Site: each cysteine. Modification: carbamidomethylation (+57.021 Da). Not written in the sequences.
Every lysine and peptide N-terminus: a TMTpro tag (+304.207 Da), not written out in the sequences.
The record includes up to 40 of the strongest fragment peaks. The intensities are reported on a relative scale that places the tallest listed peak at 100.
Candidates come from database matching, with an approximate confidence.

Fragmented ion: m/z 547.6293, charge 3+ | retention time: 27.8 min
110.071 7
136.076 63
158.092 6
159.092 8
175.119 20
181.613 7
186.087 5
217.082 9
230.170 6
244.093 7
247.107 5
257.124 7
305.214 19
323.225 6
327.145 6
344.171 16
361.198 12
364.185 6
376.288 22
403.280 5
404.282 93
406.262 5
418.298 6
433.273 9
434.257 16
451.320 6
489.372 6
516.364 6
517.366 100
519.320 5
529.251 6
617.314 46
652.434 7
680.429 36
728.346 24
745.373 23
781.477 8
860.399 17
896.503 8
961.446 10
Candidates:
1. VIYTDQAGQWR [99%]
PTMs: only the fixed ones | Molecular formula: C68[13C]7H114N18[15N]2O21 | Precursor mass error: +1.1 ppm | Cleavages seen: 8 of 10 | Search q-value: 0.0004 | Source protein: MYG1 exonuclease (MYG1, Q9HB07) | Residues: 292-302 | Cleavage: one end was not made by the enzyme
Matched peaks: 517.366 b2, 404.282 b1, 136.076 immonium Y, 617.314 y5, 680.429 b3, 728.346 y6-NH3, 745.373 y6, 376.288 a1, 175.119 y1, 305.214 whole tag, 860.399 y7, 344.171 y2-NH3, 361.198 y2, 961.446 y8, 217.082 TD internal, 159.092 immonium W, 896.503 b5, 781.477 b4, 652.434 a3, 257.124 QAG internal, 244.093 DQ internal, 489.372 a2, 158.092 y1-NH3, 529.251 y4-NH3, 186.087 GQ internal

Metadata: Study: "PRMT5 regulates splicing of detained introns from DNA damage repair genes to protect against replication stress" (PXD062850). Source organism: Homo sapiens. Sample conditions: material: Merkel cell carcinoma cells. The sample was digested using trypsin. Spectra from Orbitrap Eclipse, fragmentation method HCD.